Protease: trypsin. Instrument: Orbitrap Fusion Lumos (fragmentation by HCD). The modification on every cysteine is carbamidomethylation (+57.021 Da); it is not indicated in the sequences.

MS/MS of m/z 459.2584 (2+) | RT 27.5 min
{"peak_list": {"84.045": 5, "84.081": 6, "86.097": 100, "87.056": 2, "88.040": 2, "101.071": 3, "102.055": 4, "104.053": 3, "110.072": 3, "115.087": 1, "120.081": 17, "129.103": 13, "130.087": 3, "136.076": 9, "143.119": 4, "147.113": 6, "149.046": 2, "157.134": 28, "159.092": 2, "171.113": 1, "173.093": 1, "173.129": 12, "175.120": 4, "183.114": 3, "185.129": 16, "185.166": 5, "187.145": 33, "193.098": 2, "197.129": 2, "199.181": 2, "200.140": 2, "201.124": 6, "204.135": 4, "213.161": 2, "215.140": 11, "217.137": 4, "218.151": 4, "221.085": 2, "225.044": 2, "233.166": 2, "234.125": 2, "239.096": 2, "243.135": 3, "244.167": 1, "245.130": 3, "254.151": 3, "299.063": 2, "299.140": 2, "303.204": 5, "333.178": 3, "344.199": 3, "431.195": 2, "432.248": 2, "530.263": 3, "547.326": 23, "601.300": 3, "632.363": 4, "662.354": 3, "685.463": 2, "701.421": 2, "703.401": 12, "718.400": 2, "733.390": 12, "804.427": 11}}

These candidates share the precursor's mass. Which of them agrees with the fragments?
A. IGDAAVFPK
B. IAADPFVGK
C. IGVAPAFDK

The answer is B. Matched fragment ions of the b and y series: 4 for A, 8 for B and 3 for C.

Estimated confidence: secure
Assignments:
mz,ion
84.081,K-NH3 immonium
86.097,L/I immonium
88.040,D immonium
120.081,F immonium
129.103,y1-H2O
130.087,y1-NH3
147.113,y1
157.134,a2
185.129,b2
204.135,y2
245.130,int PF
303.204,y3
344.199,int PFV
431.195,int ADPF
547.326,y5
662.354,y6
733.390,y7
804.427,y8
Looks chimeric with: TLASLVDAK (2+), giving b2 215.140, y2 218.151, y3 333.178, y4 432.248, y6 632.363, y7 703.401